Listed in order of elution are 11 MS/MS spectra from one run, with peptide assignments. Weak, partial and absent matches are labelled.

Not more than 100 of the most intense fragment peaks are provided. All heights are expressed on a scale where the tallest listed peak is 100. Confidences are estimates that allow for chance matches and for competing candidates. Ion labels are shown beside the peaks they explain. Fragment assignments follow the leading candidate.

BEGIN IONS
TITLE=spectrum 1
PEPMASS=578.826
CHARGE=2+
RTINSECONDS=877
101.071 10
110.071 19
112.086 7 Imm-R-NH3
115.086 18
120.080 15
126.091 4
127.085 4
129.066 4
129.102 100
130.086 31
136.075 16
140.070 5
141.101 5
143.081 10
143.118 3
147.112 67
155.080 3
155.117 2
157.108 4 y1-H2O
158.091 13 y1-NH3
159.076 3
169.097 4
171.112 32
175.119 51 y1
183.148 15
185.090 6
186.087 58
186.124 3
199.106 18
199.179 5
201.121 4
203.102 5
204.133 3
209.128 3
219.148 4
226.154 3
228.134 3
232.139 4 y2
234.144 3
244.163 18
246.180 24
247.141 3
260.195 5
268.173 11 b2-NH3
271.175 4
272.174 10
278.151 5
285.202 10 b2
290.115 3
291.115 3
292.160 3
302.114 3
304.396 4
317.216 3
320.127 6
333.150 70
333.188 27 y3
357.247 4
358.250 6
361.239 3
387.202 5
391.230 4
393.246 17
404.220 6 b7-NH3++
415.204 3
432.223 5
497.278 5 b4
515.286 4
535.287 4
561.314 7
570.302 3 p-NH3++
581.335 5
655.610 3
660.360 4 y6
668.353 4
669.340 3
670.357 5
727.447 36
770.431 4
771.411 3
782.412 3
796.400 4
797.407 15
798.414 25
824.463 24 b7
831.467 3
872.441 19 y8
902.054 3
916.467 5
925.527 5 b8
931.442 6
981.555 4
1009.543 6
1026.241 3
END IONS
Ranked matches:
1. KRPDLVN[Deamidated]TGR (probable, 95%)
Molecular formula: C48H85N17O16; Theoretical neutral mass: 1155.6360 Da; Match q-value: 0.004

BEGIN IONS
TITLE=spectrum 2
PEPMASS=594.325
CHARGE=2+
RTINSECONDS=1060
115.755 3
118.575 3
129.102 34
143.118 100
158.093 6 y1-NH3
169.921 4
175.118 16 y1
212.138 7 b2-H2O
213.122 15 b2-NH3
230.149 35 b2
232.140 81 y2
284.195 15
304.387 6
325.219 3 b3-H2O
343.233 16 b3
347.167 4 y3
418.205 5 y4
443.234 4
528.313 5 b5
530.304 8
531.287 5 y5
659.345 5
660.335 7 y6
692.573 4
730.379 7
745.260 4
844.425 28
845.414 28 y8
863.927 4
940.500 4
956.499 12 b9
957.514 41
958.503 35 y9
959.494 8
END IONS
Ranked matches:
1. TKLNAELAN[Deamidated]GR (uncertain, 55%)
2. TKLNAEIAN[Deamidated]GR (uncertain, 40%)
I/L variants: identical fragment masses.

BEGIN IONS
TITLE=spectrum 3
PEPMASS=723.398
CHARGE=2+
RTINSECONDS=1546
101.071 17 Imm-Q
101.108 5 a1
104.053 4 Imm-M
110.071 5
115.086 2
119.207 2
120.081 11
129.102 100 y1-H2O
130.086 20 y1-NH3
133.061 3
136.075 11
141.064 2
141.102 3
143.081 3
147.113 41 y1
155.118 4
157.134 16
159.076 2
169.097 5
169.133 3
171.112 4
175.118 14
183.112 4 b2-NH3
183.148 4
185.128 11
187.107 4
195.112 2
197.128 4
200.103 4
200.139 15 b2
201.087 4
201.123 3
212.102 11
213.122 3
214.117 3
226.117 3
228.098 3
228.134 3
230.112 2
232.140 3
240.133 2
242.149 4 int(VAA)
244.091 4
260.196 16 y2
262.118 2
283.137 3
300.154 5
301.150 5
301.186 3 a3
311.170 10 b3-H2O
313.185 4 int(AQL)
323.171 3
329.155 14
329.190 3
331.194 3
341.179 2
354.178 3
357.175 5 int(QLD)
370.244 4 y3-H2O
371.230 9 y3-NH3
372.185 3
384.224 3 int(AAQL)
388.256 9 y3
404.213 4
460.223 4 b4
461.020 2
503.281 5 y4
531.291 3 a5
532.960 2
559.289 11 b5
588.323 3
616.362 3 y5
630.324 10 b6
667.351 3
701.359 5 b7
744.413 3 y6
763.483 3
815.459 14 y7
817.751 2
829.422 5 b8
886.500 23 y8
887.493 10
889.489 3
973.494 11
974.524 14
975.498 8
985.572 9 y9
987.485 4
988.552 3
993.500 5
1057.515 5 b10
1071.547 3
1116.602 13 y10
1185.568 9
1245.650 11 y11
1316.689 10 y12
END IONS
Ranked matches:
1. KAEMVAAQLDQIK as its M+1 isotope (secure, 99%)
Molecular formula: C62H109N17O20S; Theoretical neutral mass: 1443.7755 Da; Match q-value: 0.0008

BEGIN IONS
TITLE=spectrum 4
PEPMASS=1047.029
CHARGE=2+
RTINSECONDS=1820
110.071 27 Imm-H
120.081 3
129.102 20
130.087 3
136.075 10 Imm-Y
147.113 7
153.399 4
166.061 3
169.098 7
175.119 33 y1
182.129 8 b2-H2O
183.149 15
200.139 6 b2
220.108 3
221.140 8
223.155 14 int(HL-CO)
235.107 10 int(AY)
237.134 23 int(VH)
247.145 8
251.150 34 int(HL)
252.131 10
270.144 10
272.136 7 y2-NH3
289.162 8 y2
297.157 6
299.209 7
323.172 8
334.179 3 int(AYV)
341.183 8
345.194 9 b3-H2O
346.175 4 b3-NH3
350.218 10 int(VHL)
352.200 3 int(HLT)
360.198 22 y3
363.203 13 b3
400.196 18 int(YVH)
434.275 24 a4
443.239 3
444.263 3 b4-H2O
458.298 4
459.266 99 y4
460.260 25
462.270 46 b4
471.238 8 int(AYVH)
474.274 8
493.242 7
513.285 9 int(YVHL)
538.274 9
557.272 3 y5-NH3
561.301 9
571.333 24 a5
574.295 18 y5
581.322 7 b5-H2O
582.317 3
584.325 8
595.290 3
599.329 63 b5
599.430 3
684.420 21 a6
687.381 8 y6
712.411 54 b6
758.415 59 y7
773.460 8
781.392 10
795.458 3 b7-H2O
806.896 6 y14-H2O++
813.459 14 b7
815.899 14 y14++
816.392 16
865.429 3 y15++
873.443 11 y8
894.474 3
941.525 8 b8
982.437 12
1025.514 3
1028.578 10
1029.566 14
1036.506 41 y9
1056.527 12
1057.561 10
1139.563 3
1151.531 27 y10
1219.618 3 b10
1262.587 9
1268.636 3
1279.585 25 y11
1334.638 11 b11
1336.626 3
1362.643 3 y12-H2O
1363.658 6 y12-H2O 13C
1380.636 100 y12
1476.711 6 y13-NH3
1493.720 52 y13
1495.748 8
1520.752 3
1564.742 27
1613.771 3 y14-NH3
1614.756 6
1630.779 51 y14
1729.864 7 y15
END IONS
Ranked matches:
1. KAYVHLTQDYDALDVANR as its M+1 isotope (secure, 99%)
Molecular formula: C92H142N26O30; Theoretical neutral mass: 2091.0385 Da; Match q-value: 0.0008

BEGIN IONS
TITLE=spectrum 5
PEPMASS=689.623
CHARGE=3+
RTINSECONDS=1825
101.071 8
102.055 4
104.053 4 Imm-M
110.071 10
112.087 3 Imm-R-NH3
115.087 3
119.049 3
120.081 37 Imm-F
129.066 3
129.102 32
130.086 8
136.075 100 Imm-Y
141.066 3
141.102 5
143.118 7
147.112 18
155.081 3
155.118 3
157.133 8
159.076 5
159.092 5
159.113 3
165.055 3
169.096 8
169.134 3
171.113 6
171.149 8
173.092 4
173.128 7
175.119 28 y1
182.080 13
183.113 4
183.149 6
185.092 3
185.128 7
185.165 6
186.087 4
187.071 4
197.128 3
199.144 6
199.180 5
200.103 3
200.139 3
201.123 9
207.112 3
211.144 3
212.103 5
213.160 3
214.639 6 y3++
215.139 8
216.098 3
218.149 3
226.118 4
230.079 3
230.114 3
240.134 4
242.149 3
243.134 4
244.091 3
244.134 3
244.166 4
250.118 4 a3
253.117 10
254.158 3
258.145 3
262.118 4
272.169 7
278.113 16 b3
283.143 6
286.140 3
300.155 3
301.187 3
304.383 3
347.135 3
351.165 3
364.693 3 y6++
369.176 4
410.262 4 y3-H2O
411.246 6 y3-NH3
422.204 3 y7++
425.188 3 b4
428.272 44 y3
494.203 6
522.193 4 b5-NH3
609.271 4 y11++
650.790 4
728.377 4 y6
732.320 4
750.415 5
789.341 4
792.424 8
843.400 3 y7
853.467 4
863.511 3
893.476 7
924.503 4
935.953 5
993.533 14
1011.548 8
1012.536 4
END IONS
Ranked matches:
1. GGYFNYM[Oxidation]GMADDANDPRR as its M+1 isotope (favoured, 65%)

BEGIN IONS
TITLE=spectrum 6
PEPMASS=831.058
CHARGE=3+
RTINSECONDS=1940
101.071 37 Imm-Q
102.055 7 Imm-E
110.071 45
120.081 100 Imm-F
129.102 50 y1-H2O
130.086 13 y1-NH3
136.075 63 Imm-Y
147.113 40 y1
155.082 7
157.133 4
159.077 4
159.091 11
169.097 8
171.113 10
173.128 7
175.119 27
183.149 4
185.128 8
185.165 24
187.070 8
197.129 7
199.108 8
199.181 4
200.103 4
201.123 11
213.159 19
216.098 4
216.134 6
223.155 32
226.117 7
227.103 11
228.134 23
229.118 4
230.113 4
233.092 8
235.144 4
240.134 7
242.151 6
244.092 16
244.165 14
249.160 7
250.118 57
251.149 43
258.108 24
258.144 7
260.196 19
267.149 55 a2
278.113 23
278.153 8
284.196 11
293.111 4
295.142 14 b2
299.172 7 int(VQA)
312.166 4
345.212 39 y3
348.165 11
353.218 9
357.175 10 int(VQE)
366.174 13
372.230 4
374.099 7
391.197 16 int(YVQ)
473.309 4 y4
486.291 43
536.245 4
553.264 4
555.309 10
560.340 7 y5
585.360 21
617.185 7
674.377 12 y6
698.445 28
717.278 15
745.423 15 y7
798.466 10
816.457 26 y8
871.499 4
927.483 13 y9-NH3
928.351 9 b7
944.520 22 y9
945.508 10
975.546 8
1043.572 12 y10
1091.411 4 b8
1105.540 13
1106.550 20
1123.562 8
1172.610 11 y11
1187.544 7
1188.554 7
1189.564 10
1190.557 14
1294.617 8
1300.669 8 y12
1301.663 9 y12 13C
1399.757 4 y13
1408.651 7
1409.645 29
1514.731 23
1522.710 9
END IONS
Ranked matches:
1. FFQDM[Oxidation]QDYVQEVQAANSKPTK as its M+1 isotope (secure, 98%)
Molecular formula: C109H164N28O37S; Theoretical neutral mass: 2489.1533 Da; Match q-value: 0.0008

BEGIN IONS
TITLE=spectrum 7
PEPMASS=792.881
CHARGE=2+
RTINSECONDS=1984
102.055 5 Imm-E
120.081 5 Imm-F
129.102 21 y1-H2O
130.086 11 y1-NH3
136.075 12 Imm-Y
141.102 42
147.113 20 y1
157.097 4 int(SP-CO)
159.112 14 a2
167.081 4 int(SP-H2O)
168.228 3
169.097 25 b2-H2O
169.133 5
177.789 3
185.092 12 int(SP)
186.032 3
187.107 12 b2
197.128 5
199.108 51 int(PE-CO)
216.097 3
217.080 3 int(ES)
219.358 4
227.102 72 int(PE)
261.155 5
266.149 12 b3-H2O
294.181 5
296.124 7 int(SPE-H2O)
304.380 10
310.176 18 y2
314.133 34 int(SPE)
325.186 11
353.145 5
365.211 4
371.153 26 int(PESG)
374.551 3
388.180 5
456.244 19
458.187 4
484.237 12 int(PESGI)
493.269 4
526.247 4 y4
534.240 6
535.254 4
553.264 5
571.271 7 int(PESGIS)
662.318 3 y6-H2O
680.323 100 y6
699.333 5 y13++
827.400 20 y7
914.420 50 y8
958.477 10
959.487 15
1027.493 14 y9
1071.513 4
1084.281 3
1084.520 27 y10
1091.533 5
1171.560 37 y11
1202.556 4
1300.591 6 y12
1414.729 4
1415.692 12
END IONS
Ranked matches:
1. VSPESGISFPGSEYK as its M+1 isotope (secure, 99%)
Molecular formula: C71H106N16O25; Theoretical neutral mass: 1582.7515 Da; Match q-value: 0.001

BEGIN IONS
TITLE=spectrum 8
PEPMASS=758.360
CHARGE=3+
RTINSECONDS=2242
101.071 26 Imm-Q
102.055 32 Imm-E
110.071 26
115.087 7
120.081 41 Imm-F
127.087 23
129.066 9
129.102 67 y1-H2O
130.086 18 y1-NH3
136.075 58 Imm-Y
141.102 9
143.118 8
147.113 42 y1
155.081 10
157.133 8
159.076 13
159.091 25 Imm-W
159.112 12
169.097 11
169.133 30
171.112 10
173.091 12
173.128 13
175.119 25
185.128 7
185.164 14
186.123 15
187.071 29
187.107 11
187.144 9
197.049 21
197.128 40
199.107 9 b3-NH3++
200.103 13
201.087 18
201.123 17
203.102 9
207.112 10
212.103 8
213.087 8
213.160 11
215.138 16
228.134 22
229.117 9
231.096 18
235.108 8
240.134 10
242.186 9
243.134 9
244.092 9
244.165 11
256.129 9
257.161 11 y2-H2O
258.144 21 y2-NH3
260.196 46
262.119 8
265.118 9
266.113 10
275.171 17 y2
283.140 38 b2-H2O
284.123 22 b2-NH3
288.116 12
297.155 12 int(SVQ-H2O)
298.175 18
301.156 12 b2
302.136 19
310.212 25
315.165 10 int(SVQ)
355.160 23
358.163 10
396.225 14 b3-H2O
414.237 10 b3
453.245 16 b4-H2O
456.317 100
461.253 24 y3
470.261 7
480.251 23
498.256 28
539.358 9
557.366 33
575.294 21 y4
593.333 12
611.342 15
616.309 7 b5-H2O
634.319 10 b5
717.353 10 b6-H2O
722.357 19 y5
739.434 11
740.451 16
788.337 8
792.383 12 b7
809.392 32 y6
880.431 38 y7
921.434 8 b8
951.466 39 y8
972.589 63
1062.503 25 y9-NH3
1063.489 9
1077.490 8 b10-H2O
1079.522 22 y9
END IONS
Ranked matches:
1. [Carbamyl]-EKLGYTGESSVQAASFNWQK (favoured, 70%)
2. EK[Carbamyl]LGYTGESSVQAASFNWQK (outside chance, 20%)
Positional isomers that this scan does not fully resolve.

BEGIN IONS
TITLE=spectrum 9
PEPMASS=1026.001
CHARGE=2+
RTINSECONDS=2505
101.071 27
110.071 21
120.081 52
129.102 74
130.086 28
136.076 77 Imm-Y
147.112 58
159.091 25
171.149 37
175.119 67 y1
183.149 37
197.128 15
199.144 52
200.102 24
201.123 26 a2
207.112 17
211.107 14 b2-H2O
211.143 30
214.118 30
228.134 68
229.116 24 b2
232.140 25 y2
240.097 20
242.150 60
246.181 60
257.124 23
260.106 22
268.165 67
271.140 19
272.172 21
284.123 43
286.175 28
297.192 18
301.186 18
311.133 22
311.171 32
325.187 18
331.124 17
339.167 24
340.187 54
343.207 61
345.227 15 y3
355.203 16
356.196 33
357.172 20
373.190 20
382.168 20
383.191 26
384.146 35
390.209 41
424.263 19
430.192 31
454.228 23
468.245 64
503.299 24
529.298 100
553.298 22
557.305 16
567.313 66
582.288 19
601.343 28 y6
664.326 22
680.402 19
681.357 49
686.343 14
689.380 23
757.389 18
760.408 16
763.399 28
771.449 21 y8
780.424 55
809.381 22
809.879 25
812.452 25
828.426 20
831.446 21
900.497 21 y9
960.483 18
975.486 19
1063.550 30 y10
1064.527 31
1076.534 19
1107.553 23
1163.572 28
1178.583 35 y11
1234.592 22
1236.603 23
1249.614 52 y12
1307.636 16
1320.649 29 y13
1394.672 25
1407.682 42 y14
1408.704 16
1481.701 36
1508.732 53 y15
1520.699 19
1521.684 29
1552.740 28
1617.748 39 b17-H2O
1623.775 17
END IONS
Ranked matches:
1. IDASGVTSAADYEAVNAALGR (secure, 99%)
Molecular formula: C86H139N25O33; Theoretical neutral mass: 2049.9967 Da; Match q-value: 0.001; Peptide ends: one end was not made by the enzyme

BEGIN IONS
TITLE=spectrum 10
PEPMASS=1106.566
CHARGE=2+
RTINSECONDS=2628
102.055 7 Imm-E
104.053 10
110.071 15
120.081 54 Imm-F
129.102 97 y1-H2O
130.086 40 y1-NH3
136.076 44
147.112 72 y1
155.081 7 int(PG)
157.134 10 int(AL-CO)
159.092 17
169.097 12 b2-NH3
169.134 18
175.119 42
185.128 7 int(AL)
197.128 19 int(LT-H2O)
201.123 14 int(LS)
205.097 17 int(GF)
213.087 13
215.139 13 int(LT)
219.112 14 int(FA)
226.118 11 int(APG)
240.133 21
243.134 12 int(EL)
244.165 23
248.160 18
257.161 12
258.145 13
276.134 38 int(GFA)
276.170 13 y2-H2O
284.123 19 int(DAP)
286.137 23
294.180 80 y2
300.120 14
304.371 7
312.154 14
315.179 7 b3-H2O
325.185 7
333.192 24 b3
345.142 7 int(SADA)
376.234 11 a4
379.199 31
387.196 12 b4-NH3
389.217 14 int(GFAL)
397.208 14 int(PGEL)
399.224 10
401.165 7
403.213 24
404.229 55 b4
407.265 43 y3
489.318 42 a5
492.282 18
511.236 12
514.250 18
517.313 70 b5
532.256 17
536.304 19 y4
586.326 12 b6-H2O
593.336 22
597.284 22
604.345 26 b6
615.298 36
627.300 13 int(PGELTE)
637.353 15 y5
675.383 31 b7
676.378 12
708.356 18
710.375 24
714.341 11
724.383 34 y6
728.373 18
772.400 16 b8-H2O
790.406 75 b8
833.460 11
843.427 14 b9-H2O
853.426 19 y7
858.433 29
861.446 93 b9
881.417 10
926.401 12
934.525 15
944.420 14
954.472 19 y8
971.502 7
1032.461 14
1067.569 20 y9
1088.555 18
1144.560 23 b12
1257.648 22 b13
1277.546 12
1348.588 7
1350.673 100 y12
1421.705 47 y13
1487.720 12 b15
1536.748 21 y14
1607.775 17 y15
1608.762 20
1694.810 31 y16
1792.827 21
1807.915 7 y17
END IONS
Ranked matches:
1. KGFALSADAPGELTESTELFK as its M+1 isotope (secure, 99%)
Molecular formula: C99H155N23O34; Theoretical neutral mass: 2210.1107 Da; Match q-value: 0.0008

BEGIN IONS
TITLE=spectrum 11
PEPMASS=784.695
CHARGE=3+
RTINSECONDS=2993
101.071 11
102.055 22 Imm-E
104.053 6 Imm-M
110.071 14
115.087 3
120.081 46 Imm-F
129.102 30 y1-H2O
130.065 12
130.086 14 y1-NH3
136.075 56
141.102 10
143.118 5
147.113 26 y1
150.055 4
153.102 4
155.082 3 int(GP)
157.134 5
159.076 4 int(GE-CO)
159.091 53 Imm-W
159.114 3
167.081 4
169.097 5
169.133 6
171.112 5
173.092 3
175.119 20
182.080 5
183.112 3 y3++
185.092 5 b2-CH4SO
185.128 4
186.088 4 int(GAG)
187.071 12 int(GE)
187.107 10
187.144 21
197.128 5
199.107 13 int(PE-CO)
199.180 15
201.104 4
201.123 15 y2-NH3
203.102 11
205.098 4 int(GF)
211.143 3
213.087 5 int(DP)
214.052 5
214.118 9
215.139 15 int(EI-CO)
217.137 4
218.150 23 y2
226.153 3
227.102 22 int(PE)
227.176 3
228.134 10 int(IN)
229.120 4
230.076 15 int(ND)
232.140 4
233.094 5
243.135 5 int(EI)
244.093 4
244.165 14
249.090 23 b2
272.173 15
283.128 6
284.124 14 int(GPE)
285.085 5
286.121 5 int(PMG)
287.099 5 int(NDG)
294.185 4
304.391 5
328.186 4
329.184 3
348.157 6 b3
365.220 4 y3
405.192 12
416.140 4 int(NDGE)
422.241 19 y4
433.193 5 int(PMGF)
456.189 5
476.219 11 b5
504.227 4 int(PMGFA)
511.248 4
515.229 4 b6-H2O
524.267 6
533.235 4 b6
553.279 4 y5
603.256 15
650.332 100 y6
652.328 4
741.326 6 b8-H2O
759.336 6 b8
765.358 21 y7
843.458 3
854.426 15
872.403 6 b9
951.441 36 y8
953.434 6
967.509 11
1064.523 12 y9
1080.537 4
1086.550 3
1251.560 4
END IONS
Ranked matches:
1. TM[Oxidation]VGAGPEINDGEIWDPMGFAK as its M+1 isotope (probable, 95%)
Molecular formula: C103H155N25O34S2; Theoretical neutral mass: 2350.0610 Da; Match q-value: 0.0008

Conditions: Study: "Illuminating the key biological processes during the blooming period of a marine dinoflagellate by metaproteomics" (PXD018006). The biological material was derived from Prorocentrum donghaiense. Conditions of this sample: material: cells (field phytoplankton); setting: coastal sea, dinoflagellate bloom area; extract: tryptic peptides, high-pH reversed-phase fraction. Proteins were digested with trypsin. Note that the data were acquired on Q Exactive HF with HCD fragmentation.